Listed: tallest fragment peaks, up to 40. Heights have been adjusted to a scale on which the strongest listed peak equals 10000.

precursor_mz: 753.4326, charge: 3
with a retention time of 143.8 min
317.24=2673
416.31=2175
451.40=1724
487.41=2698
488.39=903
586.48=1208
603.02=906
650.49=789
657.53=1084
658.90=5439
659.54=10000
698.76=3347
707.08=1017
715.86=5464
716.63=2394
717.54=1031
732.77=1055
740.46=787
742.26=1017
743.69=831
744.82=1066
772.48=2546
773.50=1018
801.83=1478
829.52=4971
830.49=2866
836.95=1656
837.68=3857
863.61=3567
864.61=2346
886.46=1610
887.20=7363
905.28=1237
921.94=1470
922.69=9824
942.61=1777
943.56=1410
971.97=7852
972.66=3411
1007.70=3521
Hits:
- (+304.21)-VALQFPDQLLGDAVAVAAR: 0.99
Modifications: a TMTpro tag on the N-terminus; Chemical formula: C96[13C]7H169N25[15N]2O29; Calculated monoisotopic mass: 2257.2755 Da; Explained intensity: 52%; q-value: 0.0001; From protein: 2-(3-amino-3-carboxypropyl)histidine synthase subunit 2 (DPH2, Q9BQC3); Position in protein: 50-68; Species: Homo sapiens
Annotation:
317.24=2673 y3
416.31=2175 y4
451.40=1724 ?
487.41=2698 y5
488.39=903 y5 isotope
586.48=1208 y6
603.02=906 ?
650.49=789 ?
657.53=1084 y7
658.90=5439 b9 2+
659.54=10000 ?
698.76=3347 y14 2+
707.08=1017 ?
715.86=5464 b10 2+
716.63=2394 ?
717.54=1031 ?
732.77=1055 ?
740.46=787 ?
742.26=1017 ?
743.69=831 ?
744.82=1066 ?
772.48=2546 y8
773.50=1018 y8 isotope
801.83=1478 b12 2+
829.52=4971 y9
830.49=2866 y9 isotope
836.95=1656 b13 2+
837.68=3857 ?
863.61=3567 b5
864.61=2346 b5 isotope
886.46=1610 b14 2+
887.20=7363 ?
905.28=1237 ?
921.94=1470 b15 2+
922.69=9824 ?
942.61=1777 y10
943.56=1410 ?
971.97=7852 b16 2+
972.66=3411 ?
1007.70=3521 ?

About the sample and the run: The sample under study is from Homo sapiens. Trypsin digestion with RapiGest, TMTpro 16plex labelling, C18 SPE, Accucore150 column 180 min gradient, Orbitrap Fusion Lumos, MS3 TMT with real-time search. Recorded for this sample: strain: HEK293T; material: cultured cells; extract: AHA-labelled newly synthesized proteins, streptavidin enrichment. Digestion enzyme: trypsin. Acquired on Orbitrap Fusion Lumos with CID. Fragment tolerance: 0.5 m/z.